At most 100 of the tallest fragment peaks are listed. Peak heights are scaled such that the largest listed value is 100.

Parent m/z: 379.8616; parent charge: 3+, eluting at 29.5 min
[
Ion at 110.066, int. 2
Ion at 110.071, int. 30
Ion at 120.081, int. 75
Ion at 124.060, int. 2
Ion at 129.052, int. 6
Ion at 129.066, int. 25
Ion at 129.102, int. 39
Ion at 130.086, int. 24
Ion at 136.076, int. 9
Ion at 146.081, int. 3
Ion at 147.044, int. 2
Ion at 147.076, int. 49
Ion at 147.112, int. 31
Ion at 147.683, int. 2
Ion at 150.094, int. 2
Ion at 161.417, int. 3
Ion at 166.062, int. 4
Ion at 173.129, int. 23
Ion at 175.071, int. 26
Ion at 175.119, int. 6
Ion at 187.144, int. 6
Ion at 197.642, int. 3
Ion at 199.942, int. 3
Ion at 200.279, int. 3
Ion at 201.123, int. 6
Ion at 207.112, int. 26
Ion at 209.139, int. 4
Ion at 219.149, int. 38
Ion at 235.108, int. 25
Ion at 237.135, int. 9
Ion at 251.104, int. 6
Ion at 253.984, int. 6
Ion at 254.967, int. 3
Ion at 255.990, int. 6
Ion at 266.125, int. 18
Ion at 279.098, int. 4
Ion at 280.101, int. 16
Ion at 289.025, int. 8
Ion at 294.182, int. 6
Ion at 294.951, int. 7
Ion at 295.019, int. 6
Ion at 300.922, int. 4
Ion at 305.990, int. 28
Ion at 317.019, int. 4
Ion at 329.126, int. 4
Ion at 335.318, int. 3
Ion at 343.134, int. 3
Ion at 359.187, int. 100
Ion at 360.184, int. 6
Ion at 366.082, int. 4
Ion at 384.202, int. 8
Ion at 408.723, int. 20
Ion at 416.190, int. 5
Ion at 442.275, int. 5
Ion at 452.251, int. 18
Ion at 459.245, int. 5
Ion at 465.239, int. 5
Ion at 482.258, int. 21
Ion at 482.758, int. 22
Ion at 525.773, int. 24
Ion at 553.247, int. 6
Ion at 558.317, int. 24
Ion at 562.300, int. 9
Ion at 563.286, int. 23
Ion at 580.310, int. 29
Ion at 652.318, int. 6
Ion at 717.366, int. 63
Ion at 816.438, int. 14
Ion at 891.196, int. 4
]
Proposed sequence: SSFVHQASFK
P(correct): 0.99
Modifications: none
Mass error: +1.3 ppm
Intensity explained: 68%
Bonds covered: 8 of 9
Protein: E3 SUMO-protein ligase RanBP2 (RANBP2, P49792)
Residues: 1449-1458
Species: Homo sapiens
Order not shown by the fragments: A7-S8
Peak assignments:
y1+	147.11
y2+	294.18
y4+	452.25
y5+	580.31
y6+	717.37
y6++	359.19
y7+	816.44
y7++	408.72
y8++	482.26
y9++	525.77
b2+	175.07
y1-H2O+	129.10
y1-NH3+	130.09
y5-H2O+	562.30
y5-NH3+	563.29
a2+	147.08
int(SF-CO)	207.11
int(VH-CO)	209.14
int(SF)	235.11
int(VH)	237.14
int(HQ)	266.13
int(FVH)	384.20
Imm-H	110.07
Imm-F	120.08
y8++ 13C	482.76

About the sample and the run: The origin of the sample is Homo sapiens. Fragmentation | HCD.